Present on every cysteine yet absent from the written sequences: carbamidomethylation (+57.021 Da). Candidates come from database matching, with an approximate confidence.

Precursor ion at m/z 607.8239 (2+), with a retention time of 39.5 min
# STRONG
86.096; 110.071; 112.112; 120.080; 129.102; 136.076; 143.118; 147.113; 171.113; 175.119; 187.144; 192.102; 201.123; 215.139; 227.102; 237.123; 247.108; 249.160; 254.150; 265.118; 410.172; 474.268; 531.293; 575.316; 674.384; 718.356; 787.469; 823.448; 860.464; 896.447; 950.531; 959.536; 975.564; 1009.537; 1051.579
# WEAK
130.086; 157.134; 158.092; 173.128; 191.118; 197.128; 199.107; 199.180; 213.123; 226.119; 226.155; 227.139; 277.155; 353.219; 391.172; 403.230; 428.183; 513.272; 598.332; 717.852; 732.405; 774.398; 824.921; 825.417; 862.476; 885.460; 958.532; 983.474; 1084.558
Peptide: YTYIVTALDR
Certainty: high, 99%
Mods: none; Elemental formula: C56H87N13O17; Monoisotopic mass: 1213.6343 Da; Precursor error: -0.9 ppm; Backbone bonds with an ion: 8 of 9; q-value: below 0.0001; Neutral mass: 1213.633 Da; Order taken from the database: L8-D9
Fragment annotation: imm L/I 86.096, imm Y 136.076, y1-NH3 158.092, int(VT-CO) 173.128, y1 175.119, int(VT) 201.123, a2 237.123, b2-H2O 247.108, int(YI-CO) 249.160, b2 265.118, int(YI) 277.155, y3 403.230, b3-H2O 410.172, b3 428.183, y4 474.268, y5 575.316, y6 674.384, y7 787.469, y8 950.531, y9 1051.579

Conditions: The sample originates from Prevotella intermedia ATCC 25611 = DSM 20706. Conditions of this sample: strain: ATCC 25611; medium: brain-heart infusion and tryptic soy broth with hemin, vitamin K and cysteine; time: 24 h growth. Digestion of the proteins employed trypsin. Analysis was carried out on Orbitrap Fusion Lumos.